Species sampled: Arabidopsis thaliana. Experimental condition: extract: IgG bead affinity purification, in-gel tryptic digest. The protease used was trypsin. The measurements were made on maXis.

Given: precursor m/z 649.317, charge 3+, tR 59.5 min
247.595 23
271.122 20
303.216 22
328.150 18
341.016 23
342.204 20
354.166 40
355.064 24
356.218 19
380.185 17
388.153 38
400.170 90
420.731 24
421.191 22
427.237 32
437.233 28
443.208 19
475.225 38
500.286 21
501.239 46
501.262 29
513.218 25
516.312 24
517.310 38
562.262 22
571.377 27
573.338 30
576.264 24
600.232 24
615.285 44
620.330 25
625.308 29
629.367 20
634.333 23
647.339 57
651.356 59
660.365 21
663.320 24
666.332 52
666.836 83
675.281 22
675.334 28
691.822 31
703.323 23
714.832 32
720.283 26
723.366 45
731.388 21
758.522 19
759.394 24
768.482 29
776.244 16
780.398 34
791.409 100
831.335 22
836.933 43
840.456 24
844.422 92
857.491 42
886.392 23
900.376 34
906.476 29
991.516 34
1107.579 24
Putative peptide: (+26.02)-TMEINPENSIMDELRK
Confidence in the match: 90%
Mods: an acetaldehyde adduct on the N-terminus | Calculated mass: 1944.9285 Da | Share of listed intensity explained: 29% | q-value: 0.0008 | Observed mass: 1944.929 Da | Order taken from the database: T1-M2, P6-N8, S9-I10, D12-L14, R15-K16
Assigned peaks:
303.216,y2+
388.153,b3+
501.239,b4+
615.285,b5+
660.365,y5+
666.332,y11++
666.836,y11++ 13C
714.832,y12-NH3++
723.366,y12++
791.409,y6+
844.422,y14++
991.516,y8+